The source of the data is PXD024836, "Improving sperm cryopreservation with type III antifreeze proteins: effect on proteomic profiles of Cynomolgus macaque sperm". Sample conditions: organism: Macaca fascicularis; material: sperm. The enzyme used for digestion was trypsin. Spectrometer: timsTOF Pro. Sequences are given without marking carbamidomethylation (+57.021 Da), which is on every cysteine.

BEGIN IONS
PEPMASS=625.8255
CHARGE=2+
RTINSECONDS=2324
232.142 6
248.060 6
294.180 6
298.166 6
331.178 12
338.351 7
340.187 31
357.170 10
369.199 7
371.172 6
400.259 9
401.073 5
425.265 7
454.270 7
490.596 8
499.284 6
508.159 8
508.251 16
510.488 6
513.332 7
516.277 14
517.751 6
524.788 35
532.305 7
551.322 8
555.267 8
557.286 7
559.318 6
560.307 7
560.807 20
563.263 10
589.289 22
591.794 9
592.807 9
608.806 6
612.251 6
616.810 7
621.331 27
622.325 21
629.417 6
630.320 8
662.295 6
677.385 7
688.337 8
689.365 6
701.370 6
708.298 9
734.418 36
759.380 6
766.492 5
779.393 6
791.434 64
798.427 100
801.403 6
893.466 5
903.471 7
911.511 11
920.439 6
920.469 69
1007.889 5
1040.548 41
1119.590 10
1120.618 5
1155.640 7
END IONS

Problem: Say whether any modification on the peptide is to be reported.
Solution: None to report.

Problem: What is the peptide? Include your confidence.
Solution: MAKEGLLFEGR 0.99

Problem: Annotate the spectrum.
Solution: y2 at 232.142 | b3 at 331.178 | y4 at 508.251 | y9-NH3(2+) at 516.277 | y9(2+) at 524.788 | y10(2+) at 560.307 | precursor-H2O(2+) at 616.810 | y5 at 621.331 | b6 at 630.320 | y6 at 734.418 | y7 at 791.434 | y8 at 920.469 | y10 at 1119.590

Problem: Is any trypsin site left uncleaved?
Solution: missed=1; after K3.